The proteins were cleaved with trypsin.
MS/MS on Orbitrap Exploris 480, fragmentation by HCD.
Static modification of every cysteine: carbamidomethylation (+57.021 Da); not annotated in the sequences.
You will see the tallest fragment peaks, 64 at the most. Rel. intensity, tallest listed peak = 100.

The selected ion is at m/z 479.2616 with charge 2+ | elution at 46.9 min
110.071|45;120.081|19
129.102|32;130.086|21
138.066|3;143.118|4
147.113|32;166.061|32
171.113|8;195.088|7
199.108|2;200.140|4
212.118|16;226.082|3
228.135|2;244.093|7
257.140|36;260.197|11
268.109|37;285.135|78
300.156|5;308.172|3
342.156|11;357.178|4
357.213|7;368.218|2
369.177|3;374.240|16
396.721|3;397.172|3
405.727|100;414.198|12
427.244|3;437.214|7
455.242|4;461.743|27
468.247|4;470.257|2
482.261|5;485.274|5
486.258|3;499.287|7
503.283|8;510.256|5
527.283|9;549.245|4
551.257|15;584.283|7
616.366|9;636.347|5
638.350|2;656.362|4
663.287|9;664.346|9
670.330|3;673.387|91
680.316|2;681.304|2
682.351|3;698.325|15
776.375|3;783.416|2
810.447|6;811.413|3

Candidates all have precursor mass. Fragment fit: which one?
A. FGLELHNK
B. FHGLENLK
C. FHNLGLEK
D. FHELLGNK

It's B: FHGLENLK. Tally of matched b and y ions: 4 for A, 14 for B, 6 for C and 6 for D.

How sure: very strong
Fragment assignments:
ion	m/z
y(7)²⁺	405.73
y(6)	673.39
b(2)	285.14
Imm-H	110.07
a(2)	257.14
y(1)	147.11
y(1)-H2O	129.10
y(1)-NH3	130.09
Imm-F	120.08
y(3)	374.24
b(6)	698.33
GLEN internal	414.20
b(3)	342.16
y(2)	260.20
y(5)	616.37
y(4)	503.28
GL internal	171.11
EN internal	244.09
HG internal	195.09
b(5)	584.28
y(3)-NH3	357.21
HGLE internal	437.21
y(7)	810.45
GLE internal	300.16
y(4)-H2O	485.27
GL-CO internal	143.12
NL-CO internal	200.14
y(6)-NH3	656.36
LEN internal	357.18
b(4)	455.24
y(7)-H2O²⁺	396.72
HGL internal	308.17
EN-H2O internal	226.08
b(7)	811.41
a(4)	427.24
a(6)	670.33
y(4)-NH3	486.26
precursor-H2O²⁺	470.26
b(6)-H2O	680.32
NL internal	228.14
b(6)-NH3	681.30
a(7)	783.42